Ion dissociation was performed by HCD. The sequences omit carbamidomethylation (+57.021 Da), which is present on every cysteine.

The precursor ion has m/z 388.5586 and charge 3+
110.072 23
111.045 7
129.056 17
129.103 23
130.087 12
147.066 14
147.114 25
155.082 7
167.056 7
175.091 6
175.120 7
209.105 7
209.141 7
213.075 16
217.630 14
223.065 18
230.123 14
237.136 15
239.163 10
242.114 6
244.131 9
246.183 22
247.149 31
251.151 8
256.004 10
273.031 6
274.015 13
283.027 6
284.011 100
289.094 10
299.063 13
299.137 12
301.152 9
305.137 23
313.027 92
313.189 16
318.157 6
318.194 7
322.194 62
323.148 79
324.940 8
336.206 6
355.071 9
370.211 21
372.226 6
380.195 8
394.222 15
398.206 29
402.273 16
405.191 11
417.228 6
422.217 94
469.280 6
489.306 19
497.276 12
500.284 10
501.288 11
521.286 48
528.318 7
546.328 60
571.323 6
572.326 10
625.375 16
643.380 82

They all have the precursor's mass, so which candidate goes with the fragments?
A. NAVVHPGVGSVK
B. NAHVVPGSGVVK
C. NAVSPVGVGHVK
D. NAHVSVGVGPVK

B

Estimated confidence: secure
Ions assigned:
110.072 immonium H
129.103 y1-H2O
130.087 y1-NH3
147.114 y1
155.082 int. PG
209.105 int. AH
209.141 int. HV-CO
237.136 int. HV
242.114 int. PGS
244.131 int. SGV
246.183 y2
299.137 int. PGSG
301.152 int. GSGV
305.137 b3-H2O
313.189 y7-H2O^2
322.194 y7^2
323.148 b3
336.206 int. HVV
394.222 a4
398.206 int. PGSGV
402.273 y4
405.191 b4-NH3
422.217 b4
489.306 y5
497.276 int. PGSGVV
521.286 b5
528.318 y6-H2O
546.328 y6
625.375 y7-H2O
643.380 y7